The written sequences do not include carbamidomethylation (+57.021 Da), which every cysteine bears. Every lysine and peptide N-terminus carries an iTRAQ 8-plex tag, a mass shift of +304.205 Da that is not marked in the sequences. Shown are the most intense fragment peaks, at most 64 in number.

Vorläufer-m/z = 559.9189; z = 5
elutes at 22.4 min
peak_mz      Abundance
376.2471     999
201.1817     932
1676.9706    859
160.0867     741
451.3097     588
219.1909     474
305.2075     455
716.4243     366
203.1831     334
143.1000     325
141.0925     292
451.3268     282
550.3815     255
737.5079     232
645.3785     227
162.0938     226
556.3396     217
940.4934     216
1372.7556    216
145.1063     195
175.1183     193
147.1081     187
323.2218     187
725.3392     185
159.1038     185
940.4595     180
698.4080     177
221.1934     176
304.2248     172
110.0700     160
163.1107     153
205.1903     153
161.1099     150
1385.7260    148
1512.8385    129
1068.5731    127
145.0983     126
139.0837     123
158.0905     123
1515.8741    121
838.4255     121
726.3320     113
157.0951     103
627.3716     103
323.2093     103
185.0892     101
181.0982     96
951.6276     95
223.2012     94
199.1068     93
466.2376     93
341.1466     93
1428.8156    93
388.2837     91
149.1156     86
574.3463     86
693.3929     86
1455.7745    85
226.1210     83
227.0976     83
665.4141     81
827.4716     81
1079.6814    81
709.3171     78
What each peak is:
451.3097	y1
550.3815	y2
665.4141	y3
1428.8156	y7
827.4716	y9(2+)
940.4934	y11(2+)
376.2471	b1
574.3463	b3
645.3785	b4
716.4243	b5
556.3396	b3-18
627.3716	b4-18
698.4080	b5-18
Sequence: APTAALSPEPQDSKEDVK
Assignment confidence: 0.90
Modifications: only the fixed ones
Formula: C101[13C]21H203N30[15N]3O40
Theoretical neutral mass: 2794.5481 Da
Share of listed intensity explained: 25%
Order not fixed by the main ion series: P2-T3, L6-S7, P8-E9, P10-Q11, D12-E15

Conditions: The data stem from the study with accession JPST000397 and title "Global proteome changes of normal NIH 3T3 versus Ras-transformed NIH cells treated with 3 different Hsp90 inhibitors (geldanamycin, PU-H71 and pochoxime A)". Species of origin: Mus musculus. Sample conditions: material: cultured fibroblast cells; time: 24 h treatment; medium: DMEM with 10% fetal bovine serum; mixed in run: normal NIH-3T3 and Ras-transformed NIH-3T3 cells treated with vehicle (DMSO), geldanamycin, PU-H71 or pochoxime A. Proteolysis: trypsin. MS/MS acquired on TripleTOF 5600.